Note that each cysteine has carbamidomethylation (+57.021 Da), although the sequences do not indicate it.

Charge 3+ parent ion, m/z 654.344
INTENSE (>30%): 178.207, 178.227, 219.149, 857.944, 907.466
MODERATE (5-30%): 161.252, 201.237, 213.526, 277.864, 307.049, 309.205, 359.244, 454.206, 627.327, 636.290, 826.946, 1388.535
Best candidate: FVSLDHIK[+114.0429]ELLM[+15.9949]ETR
Estimated confidence: about even
Fragment ions: 219.149 a2; 857.944 y13 2+; 907.466 y7

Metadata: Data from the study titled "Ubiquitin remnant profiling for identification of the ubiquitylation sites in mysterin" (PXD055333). The biological source of the sample is Homo sapiens. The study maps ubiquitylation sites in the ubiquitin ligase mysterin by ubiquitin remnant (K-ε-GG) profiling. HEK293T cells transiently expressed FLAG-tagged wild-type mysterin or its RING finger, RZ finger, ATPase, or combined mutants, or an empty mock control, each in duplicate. Enzymatic digestion was performed using trypsin. The fragmentation method was HCD, and the measurements were made on Orbitrap Fusion Lumos.